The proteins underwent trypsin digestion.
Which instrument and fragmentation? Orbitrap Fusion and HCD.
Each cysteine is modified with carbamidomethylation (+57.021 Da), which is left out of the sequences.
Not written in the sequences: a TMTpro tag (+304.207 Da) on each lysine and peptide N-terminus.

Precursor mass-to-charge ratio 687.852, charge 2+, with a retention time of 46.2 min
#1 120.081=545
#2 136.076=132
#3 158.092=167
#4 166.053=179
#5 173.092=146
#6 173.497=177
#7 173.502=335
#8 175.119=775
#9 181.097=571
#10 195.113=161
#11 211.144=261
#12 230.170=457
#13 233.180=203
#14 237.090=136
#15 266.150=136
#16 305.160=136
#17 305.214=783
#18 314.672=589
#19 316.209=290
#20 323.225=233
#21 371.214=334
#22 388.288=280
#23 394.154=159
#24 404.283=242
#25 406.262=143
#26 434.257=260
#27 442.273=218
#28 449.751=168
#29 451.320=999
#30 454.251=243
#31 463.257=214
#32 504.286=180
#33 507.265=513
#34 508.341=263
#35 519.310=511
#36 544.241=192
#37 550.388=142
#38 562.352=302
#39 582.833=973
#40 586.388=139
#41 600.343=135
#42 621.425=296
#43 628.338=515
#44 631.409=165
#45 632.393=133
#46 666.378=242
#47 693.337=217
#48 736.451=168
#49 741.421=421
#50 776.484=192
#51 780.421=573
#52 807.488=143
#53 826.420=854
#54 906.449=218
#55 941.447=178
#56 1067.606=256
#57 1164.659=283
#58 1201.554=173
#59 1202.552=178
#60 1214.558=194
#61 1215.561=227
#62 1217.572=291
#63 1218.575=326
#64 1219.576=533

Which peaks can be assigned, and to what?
[(175.12, "y1"), (826.42, "y7"), (941.45, "y8"), (434.26, "b1"), (693.34, "b4"), (906.45, "b6"), (158.09, "y1-NH3"), (305.16, "y2-NH3"), (406.26, "a1"), (120.08, "imm(F)"), (305.21, "intact tag")]

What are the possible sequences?
EDGSVNFFR
Confidence: 0.99